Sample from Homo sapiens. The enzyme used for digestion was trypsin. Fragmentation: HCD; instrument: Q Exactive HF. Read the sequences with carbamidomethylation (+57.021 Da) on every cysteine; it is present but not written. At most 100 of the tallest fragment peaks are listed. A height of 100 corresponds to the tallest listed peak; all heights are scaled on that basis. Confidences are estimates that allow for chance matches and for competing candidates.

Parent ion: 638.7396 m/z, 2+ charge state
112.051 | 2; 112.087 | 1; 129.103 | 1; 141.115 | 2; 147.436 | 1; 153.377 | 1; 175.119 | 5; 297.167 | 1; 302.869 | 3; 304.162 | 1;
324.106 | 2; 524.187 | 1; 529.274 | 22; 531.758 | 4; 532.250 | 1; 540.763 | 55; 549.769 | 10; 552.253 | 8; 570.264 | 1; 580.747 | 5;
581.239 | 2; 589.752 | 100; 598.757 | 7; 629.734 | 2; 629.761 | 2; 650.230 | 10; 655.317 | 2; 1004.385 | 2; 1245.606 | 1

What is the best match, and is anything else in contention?
RS[Phospho]AEGS[Phospho]PGAER, probability 99%

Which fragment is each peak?
precursor-H3PO4++: 589.752
y5: 529.274
b6-H3PO4: 650.230
y1: 175.119
b2: 324.106
y7-H3PO4: 655.317
b10-H3PO4: 1004.385
precursor-H2O++: 629.734
b4: 524.187
imm R-NH3: 112.087
y2: 304.162
b3-H3PO4: 297.167

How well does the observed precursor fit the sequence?
m/z calculated: 638.7396. Resulting error: 0.0 ppm.